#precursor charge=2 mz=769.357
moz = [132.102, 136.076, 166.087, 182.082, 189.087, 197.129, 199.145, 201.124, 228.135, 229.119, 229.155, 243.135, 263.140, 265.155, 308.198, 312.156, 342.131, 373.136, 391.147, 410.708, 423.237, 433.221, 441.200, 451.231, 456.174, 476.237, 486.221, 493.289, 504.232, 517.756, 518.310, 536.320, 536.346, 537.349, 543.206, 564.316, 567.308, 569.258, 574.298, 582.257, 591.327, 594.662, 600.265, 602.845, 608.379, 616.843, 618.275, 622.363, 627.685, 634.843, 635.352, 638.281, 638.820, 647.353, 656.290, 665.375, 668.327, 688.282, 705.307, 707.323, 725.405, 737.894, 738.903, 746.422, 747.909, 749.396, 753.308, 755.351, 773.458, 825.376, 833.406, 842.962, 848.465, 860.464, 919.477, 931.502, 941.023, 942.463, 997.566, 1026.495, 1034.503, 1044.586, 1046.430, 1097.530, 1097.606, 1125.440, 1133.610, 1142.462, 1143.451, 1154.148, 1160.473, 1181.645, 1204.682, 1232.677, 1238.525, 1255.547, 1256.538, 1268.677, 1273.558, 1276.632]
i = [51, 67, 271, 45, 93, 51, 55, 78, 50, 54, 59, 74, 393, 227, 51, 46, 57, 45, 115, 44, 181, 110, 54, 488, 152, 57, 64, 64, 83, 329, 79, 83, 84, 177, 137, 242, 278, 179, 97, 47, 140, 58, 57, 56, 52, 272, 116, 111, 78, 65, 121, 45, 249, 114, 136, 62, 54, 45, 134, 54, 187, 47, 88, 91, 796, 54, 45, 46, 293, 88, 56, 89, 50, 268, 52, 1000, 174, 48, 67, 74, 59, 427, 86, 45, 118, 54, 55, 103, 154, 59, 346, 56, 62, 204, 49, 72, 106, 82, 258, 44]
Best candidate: STSDLNSPDENLVF
Confidence: very strong, 99%
Modifications: none | Calculated mass: 1536.6944 Da | Matched intensity: 19% | Bond coverage: 9 of 13 | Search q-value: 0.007 | From protein: FRAS1-related extracellular matrix protein 2 (FREM2, Q5SZK8) | Protein positions: 1445-1458 | Species: Homo sapiens
Assignments: 166.087 y1+ | 189.087 b2+ | 265.155 y2+ | 373.136 b4-H2O+ | 391.147 b4+ | 476.237 a5+ | 486.221 b5-H2O+ | 504.232 b5+ | 600.265 b6-H2O+ | 618.275 b6+ | 688.282 b7-NH3+ | 705.307 b7+ | 833.406 y7+ | 1046.430 b10+ | 1142.462 b11-H2O+ | 1143.451 b11-NH3+ | 1160.473 b11+ | 1255.547 b12-H2O+ | 1256.538 b12-NH3+ | 1273.558 b12+

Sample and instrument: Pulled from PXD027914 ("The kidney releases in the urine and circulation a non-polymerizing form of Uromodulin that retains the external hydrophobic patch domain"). The material is from Homo sapiens. The proteins underwent chymotrypsin digestion. Peptide fragmentation: HCD.